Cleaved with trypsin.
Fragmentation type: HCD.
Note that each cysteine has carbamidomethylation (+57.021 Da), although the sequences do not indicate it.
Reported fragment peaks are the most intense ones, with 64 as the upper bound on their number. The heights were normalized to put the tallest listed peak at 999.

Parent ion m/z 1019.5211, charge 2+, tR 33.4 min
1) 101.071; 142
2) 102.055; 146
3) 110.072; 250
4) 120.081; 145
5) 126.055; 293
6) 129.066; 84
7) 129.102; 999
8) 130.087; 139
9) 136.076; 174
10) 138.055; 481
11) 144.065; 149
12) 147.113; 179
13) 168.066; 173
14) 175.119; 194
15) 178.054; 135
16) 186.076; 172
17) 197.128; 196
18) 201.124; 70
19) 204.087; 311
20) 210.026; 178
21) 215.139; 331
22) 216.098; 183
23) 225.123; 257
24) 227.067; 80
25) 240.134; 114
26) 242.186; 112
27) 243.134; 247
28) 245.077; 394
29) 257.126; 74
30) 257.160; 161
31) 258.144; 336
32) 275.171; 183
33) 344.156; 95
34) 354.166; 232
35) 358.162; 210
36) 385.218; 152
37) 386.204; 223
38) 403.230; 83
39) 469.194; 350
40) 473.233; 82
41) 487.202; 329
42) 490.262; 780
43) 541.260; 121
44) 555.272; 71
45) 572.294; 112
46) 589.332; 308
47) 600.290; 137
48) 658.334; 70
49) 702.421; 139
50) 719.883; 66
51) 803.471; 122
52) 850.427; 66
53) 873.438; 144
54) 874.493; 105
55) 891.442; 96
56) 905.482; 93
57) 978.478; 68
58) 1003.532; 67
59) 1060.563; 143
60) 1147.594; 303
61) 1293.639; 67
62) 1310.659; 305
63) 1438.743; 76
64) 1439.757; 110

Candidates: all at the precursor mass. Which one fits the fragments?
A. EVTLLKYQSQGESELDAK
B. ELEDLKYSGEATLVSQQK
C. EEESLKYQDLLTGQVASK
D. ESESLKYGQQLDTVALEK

Option: B; peptide: ELEDLKYSGEATLVSQQK. The b and y ion matches total 2 for A, 19 for B, 3 for C and 1 for D.

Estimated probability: 99%
What each peak is:
| m/z | ion |
|---|---|
| 101.071 | imm Q |
| 102.055 | a1 |
| 129.102 | y1-H2O |
| 130.087 | y1-NH3 |
| 136.076 | imm Y |
| 147.113 | y1 |
| 215.139 | a2 |
| 216.098 | SQ internal |
| 225.123 | b2-H2O |
| 227.067 | ED-H2O internal |
| 242.186 | LK internal |
| 243.134 | b2 |
| 245.077 | ED internal |
| 257.126 | QQ internal |
| 257.160 | y2-H2O |
| 258.144 | y2-NH3 |
| 275.171 | y2 |
| 344.156 | SQQ internal |
| 354.166 | b3-H2O |
| 358.162 | LED internal |
| 385.218 | y3-H2O |
| 386.204 | y3-NH3 |
| 403.230 | y3 |
| 469.194 | b4-H2O |
| 473.233 | y4-NH3 |
| 487.202 | b4 |
| 490.262 | y4 |
| 572.294 | y5-NH3 |
| 589.332 | y5 |
| 600.290 | b5 |
| 702.421 | y6 |
| 719.883 | y13++ |
| 803.471 | y7 |
| 873.438 | b7-H2O |
| 874.493 | y8 |
| 891.442 | b7 |
| 978.478 | b8 |
| 1003.532 | y9 |
| 1060.563 | y10 |
| 1147.594 | y11 |
| 1293.639 | y12-NH3 |
| 1310.659 | y12 |
| 1438.743 | y13 |
| 1439.757 | y13 13C |